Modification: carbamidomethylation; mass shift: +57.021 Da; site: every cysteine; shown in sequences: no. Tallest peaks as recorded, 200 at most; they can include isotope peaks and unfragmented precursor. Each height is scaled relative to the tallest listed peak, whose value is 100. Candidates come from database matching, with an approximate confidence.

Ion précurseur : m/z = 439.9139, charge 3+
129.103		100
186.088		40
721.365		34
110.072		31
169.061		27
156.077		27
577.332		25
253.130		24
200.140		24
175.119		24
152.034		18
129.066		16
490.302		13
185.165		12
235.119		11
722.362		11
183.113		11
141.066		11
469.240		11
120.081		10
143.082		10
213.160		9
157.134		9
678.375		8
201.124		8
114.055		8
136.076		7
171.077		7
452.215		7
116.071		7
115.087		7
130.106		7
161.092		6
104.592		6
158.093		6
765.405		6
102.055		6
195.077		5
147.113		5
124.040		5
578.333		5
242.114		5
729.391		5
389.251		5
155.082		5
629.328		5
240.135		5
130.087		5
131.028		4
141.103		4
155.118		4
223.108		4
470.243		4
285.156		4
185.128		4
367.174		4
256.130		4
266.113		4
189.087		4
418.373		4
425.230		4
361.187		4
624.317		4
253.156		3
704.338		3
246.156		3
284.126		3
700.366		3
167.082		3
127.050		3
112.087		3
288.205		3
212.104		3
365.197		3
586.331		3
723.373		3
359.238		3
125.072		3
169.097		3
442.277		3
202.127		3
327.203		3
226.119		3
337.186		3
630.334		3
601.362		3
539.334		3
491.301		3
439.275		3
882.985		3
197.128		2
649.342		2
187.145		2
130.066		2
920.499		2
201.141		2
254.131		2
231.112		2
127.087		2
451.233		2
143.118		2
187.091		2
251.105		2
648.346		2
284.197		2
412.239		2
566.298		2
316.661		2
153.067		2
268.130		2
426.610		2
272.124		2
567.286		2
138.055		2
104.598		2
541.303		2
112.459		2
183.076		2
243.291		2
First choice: GQVLAKPGSINPH, probability 0.99
Modifications: none | Explained intensity: 31% | Backbone bonds with an ion: 10 of 12 | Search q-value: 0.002 | Protein match: Elongation factor Tu (tuf1, Q79G84) | Position in protein: 292-304 | Taxon: Bordetella bronchiseptica | Termini: one end was not made by the enzyme | Order not shown by the fragments: G1-Q2, S9-I10
Explained peaks: imm(H) at 110.072 | y1+ at 156.077 | a2+ at 158.093 | b2-NH3+ at 169.061 | b2+ at 186.088 | b2+ 13C at 187.091 | y2-H2O+ at 235.119 | internal PGS at 242.114 | y2+ at 253.130 | y2+ 13C at 254.131 | b3-NH3+ at 268.130 | internal VLA at 284.197 | b3+ at 285.156 | y7++ at 361.187 | y3+ at 367.174 | y8++ at 425.230 | internal PGSIN at 469.240 | internal PGSIN 13C at 470.243 | internal PGSINP at 566.298 | y5+ at 567.286 | y6+ at 624.317 | y7-NH3+ at 704.338 | y7+ at 721.365 | y7+ 13C at 722.362 | y9+ at 920.499

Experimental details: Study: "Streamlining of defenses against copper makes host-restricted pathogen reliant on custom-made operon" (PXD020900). The sample is from Bordetella bronchiseptica. Recorded for this sample: material: cells; medium: Stainer-Scholte medium. Digest: trypsin. Tandem mass spectra were obtained on Q Exactive.